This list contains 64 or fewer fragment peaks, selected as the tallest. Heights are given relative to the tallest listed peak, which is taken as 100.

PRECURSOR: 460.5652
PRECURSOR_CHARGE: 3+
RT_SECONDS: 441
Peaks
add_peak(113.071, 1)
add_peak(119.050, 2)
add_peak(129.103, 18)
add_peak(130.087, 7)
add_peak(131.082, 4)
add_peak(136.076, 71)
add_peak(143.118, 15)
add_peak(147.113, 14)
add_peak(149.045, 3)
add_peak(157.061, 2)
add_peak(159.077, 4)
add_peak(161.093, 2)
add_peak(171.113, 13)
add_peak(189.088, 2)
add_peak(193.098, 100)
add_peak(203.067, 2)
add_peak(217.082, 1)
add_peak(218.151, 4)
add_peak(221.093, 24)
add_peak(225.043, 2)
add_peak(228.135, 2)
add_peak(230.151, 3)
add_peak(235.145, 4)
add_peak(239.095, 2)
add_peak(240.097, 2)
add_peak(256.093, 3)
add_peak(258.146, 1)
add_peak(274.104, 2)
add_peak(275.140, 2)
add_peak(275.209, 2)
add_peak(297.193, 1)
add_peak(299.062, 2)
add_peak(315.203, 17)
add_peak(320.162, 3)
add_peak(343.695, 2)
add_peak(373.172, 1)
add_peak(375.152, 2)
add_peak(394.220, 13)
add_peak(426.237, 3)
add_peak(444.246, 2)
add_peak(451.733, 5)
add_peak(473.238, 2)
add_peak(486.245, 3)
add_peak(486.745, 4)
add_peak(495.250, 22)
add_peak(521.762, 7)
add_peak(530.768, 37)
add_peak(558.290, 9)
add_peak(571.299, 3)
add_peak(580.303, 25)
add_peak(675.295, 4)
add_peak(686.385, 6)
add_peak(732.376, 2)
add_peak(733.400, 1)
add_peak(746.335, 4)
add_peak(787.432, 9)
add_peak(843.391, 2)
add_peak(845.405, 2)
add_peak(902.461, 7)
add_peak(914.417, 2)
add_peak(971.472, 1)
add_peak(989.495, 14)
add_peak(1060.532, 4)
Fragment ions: [(147.113, "y1+ +K"), (218.151, "y2+ +A"), (315.203, "y3+ +P"), (444.246, "y4+ +E"), (558.290, "y5+ +N"), (686.385, "y6+ +K"), (343.695, "y6++"), (787.432, "y7+ +T"), (394.220, "y7++"), (902.461, "y8+ +D"), (451.733, "y8++"), (989.495, "y9+ +S"), (495.250, "y9++"), (1060.532, "y10+ +A"), (530.768, "y10++"), (580.303, "y11++ +V"), (221.093, "b2+ +GY"), (320.162, "b3+ +V"), (129.103, "y1-H2O+"), (130.087, "y1-NH3+"), (297.193, "y3-H2O+"), (426.237, "y4-H2O+"), (486.245, "y9-H2O++"), (521.762, "y10-H2O++"), (571.299, "y11-H2O++"), (193.098, "a2+"), (131.082, "int AS-CO"), (143.118, "int VA-CO"), (159.077, "int AS"), (171.113, "int VA"), (189.088, "int DT-CO"), (203.067, "int SD"), (217.082, "int DT"), (230.151, "int TK"), (256.093, "int ASD-H2O"), (258.146, "int VAS"), (274.104, "int ASD"), (373.172, "int VASD"), (375.152, "int ASDT"), (473.238, "int TKNE"), (136.076, "Y immonium")]
Shortlist:
  GYVASDTKNEPAK (prob. 99%)
Molecular formula: C59H94N16O22
Calculated mass: 1378.6729 Da
Precursor mass error: +0.7 ppm
Intensity explained: 91%
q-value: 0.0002
From protein: Elongation factor 1-alpha (PF3D7_1357000, Q8I0P6)
Residues: 309-321
Organism: Plasmodium falciparum
Precursor neutral mass: 1378.674 Da
Residues whose order the peaks leave open: G1-Y2

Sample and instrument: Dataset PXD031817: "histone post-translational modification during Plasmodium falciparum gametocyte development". The sample analysed here came from Plasmodium falciparum 3D7. Sample details: strain: 3D7; material: gametocytes; extract: acid-extracted histones, in-gel digest. Enzyme: trypsin. Note that the instrument was Q Exactive Plus.